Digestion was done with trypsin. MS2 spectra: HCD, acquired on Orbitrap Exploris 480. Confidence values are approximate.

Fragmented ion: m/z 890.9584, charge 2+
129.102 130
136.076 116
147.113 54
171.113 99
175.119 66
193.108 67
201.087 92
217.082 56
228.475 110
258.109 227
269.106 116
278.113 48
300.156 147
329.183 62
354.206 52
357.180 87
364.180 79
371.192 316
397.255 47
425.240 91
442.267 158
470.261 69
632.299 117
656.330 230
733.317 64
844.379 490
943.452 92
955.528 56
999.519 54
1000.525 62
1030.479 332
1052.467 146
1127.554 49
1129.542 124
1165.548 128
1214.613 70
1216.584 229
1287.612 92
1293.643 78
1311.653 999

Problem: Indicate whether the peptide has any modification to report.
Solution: No modification to report.

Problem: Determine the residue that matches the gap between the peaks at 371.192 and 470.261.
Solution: The step is 99.069; valine (V) has residue mass 99.068 and matches it.

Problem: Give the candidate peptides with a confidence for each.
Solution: LGEAVPSGDTQESLHIK [99%]

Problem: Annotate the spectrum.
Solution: 1311.65 [y12], 371.19 [b4], 656.33 [y12(2+)], 258.11 [int GEA], 442.27 [a5], 300.16 [b3], 129.10 [y1-H2O], 171.11 [b2], 357.18 [int GEAV], 1293.64 [y12-H2O], 1214.61 [y11], 470.26 [b5], 955.53 [y8], 147.11 [y1], 1127.55 [y10], 397.26 [y3]
Another precursor seems to contribute: TDYNASVSVPDSSGPER (2+, m/z 890.90): 175.12 [y1], 217.08 [b2], 632.30 [y6], 844.38 [y8], 943.45 [y9], 1030.48 [y10], 1129.54 [y11], 1216.58 [y12], 1287.61 [y13]